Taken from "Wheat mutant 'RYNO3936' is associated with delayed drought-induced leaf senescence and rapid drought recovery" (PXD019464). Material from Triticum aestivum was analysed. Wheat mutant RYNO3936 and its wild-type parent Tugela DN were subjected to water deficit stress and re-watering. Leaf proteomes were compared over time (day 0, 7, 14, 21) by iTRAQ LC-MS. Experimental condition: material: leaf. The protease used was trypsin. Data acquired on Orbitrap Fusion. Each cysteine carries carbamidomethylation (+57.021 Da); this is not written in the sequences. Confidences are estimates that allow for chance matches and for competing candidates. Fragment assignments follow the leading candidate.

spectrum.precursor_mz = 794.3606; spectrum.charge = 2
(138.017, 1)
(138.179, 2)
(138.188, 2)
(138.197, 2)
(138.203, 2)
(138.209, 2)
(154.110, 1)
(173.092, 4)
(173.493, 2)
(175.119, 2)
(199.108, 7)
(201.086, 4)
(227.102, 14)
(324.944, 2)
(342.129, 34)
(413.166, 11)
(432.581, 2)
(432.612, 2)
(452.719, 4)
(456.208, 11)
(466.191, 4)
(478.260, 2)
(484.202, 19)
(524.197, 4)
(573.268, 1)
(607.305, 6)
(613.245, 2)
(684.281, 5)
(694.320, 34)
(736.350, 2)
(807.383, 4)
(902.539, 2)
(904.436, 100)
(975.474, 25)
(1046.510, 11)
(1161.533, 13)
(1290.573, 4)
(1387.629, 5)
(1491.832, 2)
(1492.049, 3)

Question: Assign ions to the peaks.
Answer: 904.436 (y(8)), 342.129 (int PED), 694.320 (y(13)²⁺), 975.474 (y(9)), 484.202 (int PEDAA), 227.102 (int EP), 1161.533 (y(11)), 413.166 (int PEDA), 1046.510 (y(10)), 199.108 (int EP-CO), 607.305 (y(5)), 684.281 (b(7)), 1387.629 (y(13)), 173.092 (a(2)), 201.086 (b(2)), 1290.573 (y(12)), 524.197 (b(5)-H2O), 452.719 (y(8)²⁺), 807.383 (y(7)), 736.350 (y(6)), 613.245 (b(6)), 175.119 (y(1)), 478.260 (y(4))

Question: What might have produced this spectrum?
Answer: AEPEDAAPAEETTTR
Match probability: 0.99